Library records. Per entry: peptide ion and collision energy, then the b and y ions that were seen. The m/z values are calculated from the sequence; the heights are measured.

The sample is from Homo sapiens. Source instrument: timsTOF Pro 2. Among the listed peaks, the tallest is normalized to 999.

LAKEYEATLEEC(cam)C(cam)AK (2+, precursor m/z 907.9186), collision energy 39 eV
442.266	839	b4
538.211	731	y4
667.254	446	y5
734.372	392	b6
796.296	375	y6
805.409	874	b7
906.457	963	b8
909.380	178	y7
1010.428	196	y8
1081.465	410	y9
1210.508	410	y10
1373.571	749	y11
1502.614	999	y12
1630.709	357	y13

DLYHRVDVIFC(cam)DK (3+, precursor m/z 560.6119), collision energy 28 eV
262.140	203	y2
392.709	398	b6^2
422.170	421	y3
450.222	999	b7^2
499.756	451	b8^2
529.241	383	b4
569.239	774	y4
576.298	533	y9^2
644.827	308	y10^2
682.323	376	y5
685.342	165	b5
726.359	661	y11^2
781.391	83	y6
998.505	105	b8
1258.658	353	b10

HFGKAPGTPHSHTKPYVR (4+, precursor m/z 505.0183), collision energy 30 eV
271.148	532	b5^2
285.135	398	b2
342.156	118	b3
437.251	403	y3
447.235	64	b9^2
470.251	317	b4
494.272	521	y8^2
515.765	236	b10^2
534.303	999	y4
611.328	398	y10^2
661.852	70	y11^2
662.398	54	y5
690.363	54	y12^2
738.889	301	y13^2
742.381	408	b14^2
763.446	199	y6
796.410	285	b8
900.505	161	y7
987.537	113	y8
1124.596	118	y9
1221.649	226	y10
1379.718	113	y12

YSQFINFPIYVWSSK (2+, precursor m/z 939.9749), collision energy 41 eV
234.145	104	y2
251.103	64	b2
321.177	299	y3
379.161	679	b3
507.256	999	y4
526.230	554	b4
606.325	325	y5
639.314	255	b5
753.357	146	b6
769.388	168	y6
882.472	21	y7
900.425	89	b7
979.525	632	y8
997.478	21	b8
1110.562	146	b9
1126.593	496	y9
1240.636	507	y10
1273.625	49	b10
1353.720	110	y11
1372.694	23	b11
1500.789	197	y12
1558.773	21	b12
1628.847	76	y13
1645.805	95	b13